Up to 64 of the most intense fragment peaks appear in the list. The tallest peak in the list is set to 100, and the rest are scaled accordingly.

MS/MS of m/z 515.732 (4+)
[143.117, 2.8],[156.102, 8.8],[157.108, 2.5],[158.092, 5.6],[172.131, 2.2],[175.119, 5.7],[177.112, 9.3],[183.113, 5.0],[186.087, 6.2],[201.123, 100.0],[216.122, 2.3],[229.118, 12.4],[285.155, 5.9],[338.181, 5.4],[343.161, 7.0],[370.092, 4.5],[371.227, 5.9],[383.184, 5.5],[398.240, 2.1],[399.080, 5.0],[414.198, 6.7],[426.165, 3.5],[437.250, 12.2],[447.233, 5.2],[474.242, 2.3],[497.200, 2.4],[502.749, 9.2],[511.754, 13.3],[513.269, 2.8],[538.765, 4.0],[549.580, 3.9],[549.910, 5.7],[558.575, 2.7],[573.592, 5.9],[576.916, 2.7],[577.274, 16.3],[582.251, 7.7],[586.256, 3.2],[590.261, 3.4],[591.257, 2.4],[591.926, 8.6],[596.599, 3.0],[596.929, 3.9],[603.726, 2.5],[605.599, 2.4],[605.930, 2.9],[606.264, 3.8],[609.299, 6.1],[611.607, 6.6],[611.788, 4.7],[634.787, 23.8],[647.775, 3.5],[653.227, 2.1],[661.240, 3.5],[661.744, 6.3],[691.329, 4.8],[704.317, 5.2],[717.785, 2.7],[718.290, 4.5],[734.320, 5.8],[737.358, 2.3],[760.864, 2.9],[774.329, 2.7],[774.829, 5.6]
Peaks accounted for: no assignments
ID: unidentified
Neutral mass: 2058.899 Da

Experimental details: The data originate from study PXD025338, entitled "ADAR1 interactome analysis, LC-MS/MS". organism=Homo sapiens. Recorded for this sample: strain: HEK-293T; material: cells. Peptides were generated by digestion with trypsin. MS instrument: Q Exactive | fragmentation: HCD.